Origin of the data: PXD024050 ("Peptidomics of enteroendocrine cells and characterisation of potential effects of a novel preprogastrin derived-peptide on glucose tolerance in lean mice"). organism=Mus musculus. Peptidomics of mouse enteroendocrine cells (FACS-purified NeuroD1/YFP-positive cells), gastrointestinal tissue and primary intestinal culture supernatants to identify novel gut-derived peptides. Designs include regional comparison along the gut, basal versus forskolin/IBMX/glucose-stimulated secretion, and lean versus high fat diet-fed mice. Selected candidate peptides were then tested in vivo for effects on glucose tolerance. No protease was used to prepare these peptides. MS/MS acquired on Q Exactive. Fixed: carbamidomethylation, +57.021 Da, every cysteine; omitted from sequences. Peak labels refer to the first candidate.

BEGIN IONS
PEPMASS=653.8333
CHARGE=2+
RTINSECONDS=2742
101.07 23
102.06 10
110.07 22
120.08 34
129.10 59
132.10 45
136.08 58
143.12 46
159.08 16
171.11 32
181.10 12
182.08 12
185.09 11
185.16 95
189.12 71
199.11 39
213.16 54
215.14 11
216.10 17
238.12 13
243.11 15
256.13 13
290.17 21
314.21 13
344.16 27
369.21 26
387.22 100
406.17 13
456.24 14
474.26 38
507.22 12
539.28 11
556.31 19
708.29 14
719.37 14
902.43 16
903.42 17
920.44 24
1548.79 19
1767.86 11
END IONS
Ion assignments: [(132.10, "y1"), (189.12, "y2"), (290.17, "y3"), (387.22, "y4"), (474.26, "y5"), (213.16, "b2"), (314.21, "b3"), (556.31, "b5"), (719.37, "b6"), (920.44, "b8"), (171.11, "y2-H2O"), (369.21, "y4-H2O"), (456.24, "y5-H2O"), (539.28, "b5-NH3"), (902.43, "b8-H2O"), (903.42, "b8-NH3"), (185.16, "a2"), (159.08, "TG internal"), (181.10, "PT-H2O internal"), (185.09, "SP internal"), (199.11, "PT internal"), (215.14, "IT internal"), (216.10, "TN internal"), (238.12, "PTG-H2O internal"), (243.11, "NQ internal"), (256.13, "PTG internal"), (344.16, "TNQ internal"), (406.17, "NQY internal"), (507.22, "TNQY internal"), (136.08, "imm Y")]
Proposed peptides:
1) VITNQYNSPTGL (very strong)
Molecular formula: C57H91N15O20
Calculated mass: 1305.6565 Da
Mass error: -3.4 ppm
Matched intensity: 78%
Bonds covered: 9 of 11
Organism: Mus musculus
Precursor neutral mass: 1305.652 Da